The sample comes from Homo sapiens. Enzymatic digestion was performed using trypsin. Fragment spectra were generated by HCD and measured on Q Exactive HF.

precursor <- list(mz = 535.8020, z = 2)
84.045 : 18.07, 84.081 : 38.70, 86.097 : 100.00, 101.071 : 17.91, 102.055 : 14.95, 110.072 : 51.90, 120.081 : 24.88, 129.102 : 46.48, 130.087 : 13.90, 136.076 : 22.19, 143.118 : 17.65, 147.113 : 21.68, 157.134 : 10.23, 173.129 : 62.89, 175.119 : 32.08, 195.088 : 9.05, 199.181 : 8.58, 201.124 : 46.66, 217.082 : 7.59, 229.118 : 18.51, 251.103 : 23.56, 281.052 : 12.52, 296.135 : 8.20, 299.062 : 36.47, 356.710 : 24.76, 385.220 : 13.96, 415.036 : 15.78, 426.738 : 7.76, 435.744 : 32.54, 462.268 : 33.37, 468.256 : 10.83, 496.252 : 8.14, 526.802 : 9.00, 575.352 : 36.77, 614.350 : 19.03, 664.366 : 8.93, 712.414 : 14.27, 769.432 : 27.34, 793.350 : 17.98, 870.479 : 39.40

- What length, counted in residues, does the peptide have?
  10 amino acid residues.

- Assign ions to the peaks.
  175.119: y1 +R
462.268: y4 +STV
575.352: y5 +I
712.414: y6 +H
356.710: y6++
769.432: y7 +G
385.220: y7++
870.479: y8 +T
435.744: y8++
201.124: b2 +SL
496.252: b5 +TGH
426.738: y8-H2O++
173.129: a2
468.256: a5
195.088: internal-GH
296.135: internal-TGH
86.097: imm. L/I
110.072: imm. H

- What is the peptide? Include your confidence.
  SLTGHISTVR (near certain, 99%)

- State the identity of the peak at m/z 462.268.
  m/z 462.268 is y4: the last 4 residues (STVR), charge 1+.

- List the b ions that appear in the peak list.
  b2 and b5.

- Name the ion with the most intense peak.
  The peak at m/z 86.097 belongs to imm. L/I, i.e. the immonium ion of leucine or isoleucine.